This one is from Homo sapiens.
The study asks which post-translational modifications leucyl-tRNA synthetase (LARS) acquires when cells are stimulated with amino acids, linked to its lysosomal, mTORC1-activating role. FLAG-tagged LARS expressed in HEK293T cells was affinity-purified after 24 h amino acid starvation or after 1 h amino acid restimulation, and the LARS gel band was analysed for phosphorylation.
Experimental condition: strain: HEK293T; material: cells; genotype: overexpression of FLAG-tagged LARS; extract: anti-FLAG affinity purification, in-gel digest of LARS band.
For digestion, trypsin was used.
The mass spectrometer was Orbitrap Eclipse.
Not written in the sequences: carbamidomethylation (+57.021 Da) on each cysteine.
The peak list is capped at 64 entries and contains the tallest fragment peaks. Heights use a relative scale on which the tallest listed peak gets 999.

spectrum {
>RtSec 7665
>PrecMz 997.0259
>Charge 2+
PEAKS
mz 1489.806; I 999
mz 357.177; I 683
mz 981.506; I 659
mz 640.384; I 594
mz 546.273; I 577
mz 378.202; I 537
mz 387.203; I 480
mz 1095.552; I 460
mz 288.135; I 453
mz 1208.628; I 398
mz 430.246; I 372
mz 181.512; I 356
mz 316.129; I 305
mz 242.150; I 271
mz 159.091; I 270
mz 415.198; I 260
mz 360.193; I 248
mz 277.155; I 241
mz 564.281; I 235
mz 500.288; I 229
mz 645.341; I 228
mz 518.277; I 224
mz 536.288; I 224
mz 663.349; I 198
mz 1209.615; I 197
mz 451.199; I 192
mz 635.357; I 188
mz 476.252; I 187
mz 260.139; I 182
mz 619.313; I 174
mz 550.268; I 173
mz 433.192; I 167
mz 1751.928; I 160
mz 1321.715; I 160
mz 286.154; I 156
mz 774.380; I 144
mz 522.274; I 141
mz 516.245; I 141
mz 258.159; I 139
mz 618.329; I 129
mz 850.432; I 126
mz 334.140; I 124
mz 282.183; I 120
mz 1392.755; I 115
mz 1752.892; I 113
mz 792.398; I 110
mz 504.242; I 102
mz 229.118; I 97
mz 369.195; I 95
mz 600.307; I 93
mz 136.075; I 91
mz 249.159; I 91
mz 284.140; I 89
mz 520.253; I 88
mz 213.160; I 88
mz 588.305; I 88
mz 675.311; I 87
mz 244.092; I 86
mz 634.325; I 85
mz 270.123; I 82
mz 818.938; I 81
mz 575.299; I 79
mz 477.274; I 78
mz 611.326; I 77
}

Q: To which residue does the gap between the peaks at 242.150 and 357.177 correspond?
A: Gap 115.027: aspartate (D), residue mass 115.027.

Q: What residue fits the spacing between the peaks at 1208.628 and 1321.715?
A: Subtraction gives 113.087, which matches the residue mass of leucine or isoleucine (L/I) (113.084).

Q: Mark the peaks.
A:
y3 +PWK 430.25
y5 +PL 640.38
y8 +PED 981.51
y9 +N 1095.55
y10 +L 1208.63
y11 +L 1321.72
y12 +A 1392.76
y13 +P 1489.81
y14^2 +F 818.94
b2 +LQ 242.15
b3 +D 357.18
b4 +F 504.24
a4 476.25
internal-PAL 282.18
imm(W) 159.09

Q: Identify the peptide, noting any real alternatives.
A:
- LQDFPALLNPEDPLPWK 99%

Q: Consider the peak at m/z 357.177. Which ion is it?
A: It is b3 at m/z 357.177: the first 3 residues (LQD), charge 1+.